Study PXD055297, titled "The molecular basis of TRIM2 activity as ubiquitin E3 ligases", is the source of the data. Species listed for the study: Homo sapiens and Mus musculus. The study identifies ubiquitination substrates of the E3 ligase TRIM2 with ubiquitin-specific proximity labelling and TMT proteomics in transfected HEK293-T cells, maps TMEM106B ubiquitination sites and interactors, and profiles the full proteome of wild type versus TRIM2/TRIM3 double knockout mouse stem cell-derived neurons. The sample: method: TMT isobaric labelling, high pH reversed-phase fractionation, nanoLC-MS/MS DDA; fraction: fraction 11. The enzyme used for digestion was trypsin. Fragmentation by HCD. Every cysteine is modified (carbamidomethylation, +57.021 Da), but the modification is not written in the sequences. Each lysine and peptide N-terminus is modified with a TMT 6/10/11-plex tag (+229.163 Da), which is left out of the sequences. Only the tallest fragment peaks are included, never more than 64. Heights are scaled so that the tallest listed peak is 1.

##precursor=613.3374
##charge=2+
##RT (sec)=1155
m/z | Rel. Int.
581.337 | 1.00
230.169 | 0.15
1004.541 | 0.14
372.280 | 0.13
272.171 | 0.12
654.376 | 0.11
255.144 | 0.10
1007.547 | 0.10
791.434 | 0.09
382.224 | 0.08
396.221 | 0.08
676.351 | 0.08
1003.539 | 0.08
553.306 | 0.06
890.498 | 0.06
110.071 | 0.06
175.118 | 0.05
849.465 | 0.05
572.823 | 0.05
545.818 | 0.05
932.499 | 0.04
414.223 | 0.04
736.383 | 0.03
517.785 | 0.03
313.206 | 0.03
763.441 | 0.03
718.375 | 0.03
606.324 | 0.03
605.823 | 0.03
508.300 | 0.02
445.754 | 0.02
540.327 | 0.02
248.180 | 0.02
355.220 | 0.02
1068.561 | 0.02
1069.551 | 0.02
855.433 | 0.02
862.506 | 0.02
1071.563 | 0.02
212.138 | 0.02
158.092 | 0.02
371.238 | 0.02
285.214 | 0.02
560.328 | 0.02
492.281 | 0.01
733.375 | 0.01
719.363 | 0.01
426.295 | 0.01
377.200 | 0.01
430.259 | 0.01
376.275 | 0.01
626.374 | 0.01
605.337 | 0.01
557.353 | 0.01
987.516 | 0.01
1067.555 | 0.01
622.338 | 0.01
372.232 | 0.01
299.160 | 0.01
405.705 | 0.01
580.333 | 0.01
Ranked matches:
#1 M(+15.99)INNHVPR, very high, 99%
Modifications: oxidation on M1
Calculated mass: 1224.6600 Da
Share of listed intensity explained: 57%
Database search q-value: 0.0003
Measured neutral mass: 1224.660 Da
Order not fixed by the main ion series: none
Fragment assignments: 175.12 y1; 272.17 y2; 371.24 y3; 508.30 y4; 622.34 y5; 736.38 y6; 849.47 y7; 377.20 b1; 718.38 b4; 855.43 b5; 158.09 y1-17; 255.14 y2-17; 719.36 y6-17; 654.38 b4-64; 791.43 b5-64; 890.50 b6-64; 581.34 precursor-64^2+; 110.07 H immonium; 230.17 whole tag